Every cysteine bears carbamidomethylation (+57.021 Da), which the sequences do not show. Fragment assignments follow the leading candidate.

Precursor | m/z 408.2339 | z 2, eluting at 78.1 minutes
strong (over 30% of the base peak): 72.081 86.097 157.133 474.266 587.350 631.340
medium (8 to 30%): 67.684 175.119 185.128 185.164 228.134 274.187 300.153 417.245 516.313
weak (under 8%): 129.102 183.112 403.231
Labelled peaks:
m/z 72.081: V immonium
m/z 86.097: L/I immonium
m/z 157.133: a2+
m/z 175.119: y1+
m/z 185.128: b2+
m/z 300.153: b3+
m/z 417.245: y3+
m/z 516.313: y4+
m/z 631.340: y5+
Rank 1: ALDVIER
Confidence in the match: tentative
Also possible: ALDLEVR - doubtful; AIDLEVR - doubtful
Measured neutral mass: 814.453 Da
Likely interfering peptide: AGVLAEVR (2+, m/z 407.74): b3+ 228.134, y2+ 274.187, y3+ 403.231, y4+ 474.266, y5+ 587.350

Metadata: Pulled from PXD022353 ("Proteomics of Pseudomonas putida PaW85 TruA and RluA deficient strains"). The specimen is from Pseudomonas putida KT2440. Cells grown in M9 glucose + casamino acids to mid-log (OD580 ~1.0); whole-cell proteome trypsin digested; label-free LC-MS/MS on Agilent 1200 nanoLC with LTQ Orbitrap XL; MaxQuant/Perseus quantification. Experimental condition: strain: PaW85 (KT2440 isogenic); material: whole cells; genotype: rluA deletion; medium: M9 glucose + casamino acids; time: mid-log phase. Enzyme used for proteolysis: trypsin. Instrument used: LTQ Orbitrap XL.